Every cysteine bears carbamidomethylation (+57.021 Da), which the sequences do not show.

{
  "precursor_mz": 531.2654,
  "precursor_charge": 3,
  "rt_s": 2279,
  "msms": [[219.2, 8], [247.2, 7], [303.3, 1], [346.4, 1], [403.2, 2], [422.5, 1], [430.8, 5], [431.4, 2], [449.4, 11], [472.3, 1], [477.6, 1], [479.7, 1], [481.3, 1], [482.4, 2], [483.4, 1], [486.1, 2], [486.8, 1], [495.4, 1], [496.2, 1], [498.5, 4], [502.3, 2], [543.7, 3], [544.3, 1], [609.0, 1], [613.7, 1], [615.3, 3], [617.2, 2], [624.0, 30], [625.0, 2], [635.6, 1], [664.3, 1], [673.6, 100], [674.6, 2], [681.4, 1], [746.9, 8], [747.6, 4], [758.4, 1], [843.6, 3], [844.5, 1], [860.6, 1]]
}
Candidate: VFVCDKPEDVVER
Confidence: very high
Formula: C69H110N18O23S | Monoisotopic mass: 1590.7712 Da | Error: +2.0 ppm | Cleavages seen: 7 of 12 | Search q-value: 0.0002 | Protein match: Calmin (CLMN, A0A8D1V7X1) | Location: 350-362 | Species: Sus scrofa | Neutral mass: 1590.774 Da | Stretches of unproven order: D5-K6, P7-D9, V11-R13
Assignments:
* 673.6 = y11 2+
* 624.0 = y10 2+
* 449.4 = y11 3+
* 219.2 = a2
* 746.9 = y12 2+
* 247.2 = b2
* 498.5 = y12 3+
* 843.6 = y7
* 543.7 = y9 2+
* 403.2 = y3
* 502.3 = y4
* 844.5 = y7 isotope

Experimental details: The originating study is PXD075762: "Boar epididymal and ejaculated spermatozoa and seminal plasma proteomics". organism=Sus scrofa domesticus. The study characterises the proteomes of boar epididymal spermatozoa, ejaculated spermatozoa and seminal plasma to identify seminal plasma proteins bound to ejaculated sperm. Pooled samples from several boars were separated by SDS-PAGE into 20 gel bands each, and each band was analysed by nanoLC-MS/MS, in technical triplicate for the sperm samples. The protease used was trypsin. Instrument: LTQ Orbitrap Velos (fragmentation by CID). Fragments were measured at unit resolution, so match them within 0.5 m/z.